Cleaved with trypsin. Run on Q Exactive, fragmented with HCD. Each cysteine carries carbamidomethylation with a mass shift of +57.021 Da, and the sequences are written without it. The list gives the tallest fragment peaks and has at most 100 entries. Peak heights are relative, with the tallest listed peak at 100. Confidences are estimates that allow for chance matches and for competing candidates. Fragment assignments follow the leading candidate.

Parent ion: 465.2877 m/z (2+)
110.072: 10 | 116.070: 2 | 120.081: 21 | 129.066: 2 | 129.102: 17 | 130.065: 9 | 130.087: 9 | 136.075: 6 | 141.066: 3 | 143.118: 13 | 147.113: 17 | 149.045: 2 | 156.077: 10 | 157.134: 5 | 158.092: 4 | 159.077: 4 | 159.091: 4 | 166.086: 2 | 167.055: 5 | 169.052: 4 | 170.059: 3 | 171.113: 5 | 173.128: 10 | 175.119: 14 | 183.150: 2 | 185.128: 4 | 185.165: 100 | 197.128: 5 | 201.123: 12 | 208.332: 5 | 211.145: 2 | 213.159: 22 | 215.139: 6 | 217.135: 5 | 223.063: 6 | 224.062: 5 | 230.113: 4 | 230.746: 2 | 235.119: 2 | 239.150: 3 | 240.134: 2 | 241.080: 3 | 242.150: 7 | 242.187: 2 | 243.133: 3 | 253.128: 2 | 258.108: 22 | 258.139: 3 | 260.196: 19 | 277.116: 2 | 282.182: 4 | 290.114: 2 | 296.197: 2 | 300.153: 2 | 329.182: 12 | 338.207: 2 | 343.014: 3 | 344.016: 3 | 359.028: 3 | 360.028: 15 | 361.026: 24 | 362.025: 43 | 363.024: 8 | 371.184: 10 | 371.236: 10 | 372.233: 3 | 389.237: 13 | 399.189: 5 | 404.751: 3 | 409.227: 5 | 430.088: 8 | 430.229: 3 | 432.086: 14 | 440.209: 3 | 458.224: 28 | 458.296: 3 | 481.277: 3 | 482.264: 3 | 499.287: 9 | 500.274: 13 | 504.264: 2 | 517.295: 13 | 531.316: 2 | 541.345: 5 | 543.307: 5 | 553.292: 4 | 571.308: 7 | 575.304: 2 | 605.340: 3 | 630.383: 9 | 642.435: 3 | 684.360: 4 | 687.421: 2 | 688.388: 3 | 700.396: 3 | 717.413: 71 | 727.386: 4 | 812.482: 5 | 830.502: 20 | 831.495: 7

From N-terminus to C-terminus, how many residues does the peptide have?
8 residues in total.

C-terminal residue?
Residue: lysine (K).

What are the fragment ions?
129.102: y1-H2O, 130.087: y1-NH3, 147.113: y1, 185.165: a2, 213.159: b2, 242.187: y2-H2O, 260.196: y2, 282.182: b3-H2O, 329.182: internal SLQ, 389.237: y3, 458.224: internal SLQE, 499.287: y4-H2O, 500.274: y4-NH3, 517.295: y4, 630.383: y5, 700.396: y6-NH3, 717.413: y6, 812.482: y7-H2O, 830.502: y7

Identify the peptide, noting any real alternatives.
1) VLSLQELK, near certain, 99%